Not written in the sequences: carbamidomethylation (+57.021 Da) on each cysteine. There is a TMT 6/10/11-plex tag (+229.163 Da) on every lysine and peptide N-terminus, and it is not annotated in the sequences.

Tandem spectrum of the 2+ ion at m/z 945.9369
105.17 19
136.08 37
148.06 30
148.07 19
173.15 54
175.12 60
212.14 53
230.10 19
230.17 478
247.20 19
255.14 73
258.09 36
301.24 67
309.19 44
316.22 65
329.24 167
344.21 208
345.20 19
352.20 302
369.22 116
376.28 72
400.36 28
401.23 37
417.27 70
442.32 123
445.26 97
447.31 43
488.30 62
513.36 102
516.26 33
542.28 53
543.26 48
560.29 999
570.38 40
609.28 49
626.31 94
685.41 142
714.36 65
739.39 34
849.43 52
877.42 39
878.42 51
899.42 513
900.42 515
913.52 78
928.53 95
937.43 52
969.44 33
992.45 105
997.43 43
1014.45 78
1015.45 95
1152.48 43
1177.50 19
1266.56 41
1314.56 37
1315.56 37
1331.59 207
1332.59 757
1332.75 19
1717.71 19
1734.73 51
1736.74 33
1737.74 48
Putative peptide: NTDPGYN(+0.98)CLPCPPR
Match confidence: high
Modifications: deamidation on N7
Molecular formula: C77[13C]4H124N21[15N]O26S2
Error: -0.6 ppm
Intensity explained: 66%
Matched peaks:
b3 560.29
y7 isotope 900.42
y7 899.42
whole tag 230.17
y3-NH3 352.20
b1 344.21
y11 1331.59
y3 369.22
b7 992.45
b2 445.26
y8 isotope 1015.45
y5 626.31
y8 1014.45
y2-NH3 255.14
a2 417.27
a1 316.22
b5 714.36
y1 175.12
b3-H2O 542.28
a6 849.43
precursor-NH3 2+ 937.43
y5-NH3 609.28
b3-NH3 543.26
b8 1152.48
y8-NH3 997.43
b6 877.42
imm. Y 136.08
y11-NH3 1314.56
internal-PC 258.09
y6 739.39
internal-PC-CO 230.10
y9 1177.50

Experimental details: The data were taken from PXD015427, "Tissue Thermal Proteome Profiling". The sample was prepared from Rattus norvegicus. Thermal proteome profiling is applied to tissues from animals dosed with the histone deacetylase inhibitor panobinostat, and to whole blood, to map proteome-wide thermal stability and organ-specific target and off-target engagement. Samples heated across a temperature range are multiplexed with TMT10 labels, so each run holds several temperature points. Proteins were subjected to digestion with trypsin. These are HCD spectra acquired on Q Exactive.